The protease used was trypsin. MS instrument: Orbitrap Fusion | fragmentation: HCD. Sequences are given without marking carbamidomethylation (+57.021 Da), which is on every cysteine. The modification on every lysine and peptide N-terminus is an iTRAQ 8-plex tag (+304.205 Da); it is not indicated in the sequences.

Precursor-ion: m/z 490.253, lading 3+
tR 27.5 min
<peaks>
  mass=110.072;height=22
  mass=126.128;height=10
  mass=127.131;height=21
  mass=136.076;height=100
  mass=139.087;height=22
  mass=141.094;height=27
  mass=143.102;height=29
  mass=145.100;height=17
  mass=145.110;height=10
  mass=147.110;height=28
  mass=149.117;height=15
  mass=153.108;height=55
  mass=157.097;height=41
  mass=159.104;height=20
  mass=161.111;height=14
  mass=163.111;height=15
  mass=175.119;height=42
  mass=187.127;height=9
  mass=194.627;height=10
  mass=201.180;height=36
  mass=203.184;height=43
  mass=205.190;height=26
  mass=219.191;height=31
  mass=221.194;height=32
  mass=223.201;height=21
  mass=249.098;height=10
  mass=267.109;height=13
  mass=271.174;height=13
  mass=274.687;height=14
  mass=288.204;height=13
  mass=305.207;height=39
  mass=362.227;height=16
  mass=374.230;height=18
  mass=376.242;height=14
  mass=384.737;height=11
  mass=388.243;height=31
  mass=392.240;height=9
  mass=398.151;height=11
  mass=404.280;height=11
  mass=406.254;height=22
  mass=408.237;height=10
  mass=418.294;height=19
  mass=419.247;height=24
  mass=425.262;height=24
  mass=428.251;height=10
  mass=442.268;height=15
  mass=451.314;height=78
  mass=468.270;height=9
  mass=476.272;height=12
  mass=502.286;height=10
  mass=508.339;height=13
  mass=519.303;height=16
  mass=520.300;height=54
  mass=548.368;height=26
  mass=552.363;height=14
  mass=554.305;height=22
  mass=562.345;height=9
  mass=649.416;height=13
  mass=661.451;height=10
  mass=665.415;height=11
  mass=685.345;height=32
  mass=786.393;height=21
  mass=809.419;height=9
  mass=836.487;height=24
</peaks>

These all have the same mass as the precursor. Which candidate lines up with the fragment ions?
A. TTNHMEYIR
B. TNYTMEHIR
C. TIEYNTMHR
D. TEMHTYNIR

Which one? B, TNYTMEHIR.

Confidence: very high, 99%
Ion assignments: 110.072 (immonium H); 136.076 (immonium Y); 175.119 (y1); 271.174 (y2-NH3); 288.204 (y2); 398.151 (int. MEH); 408.237 (y3-NH3); 425.262 (y3); 520.300 (b2); 554.305 (y4); 685.345 (y5); 786.393 (y6)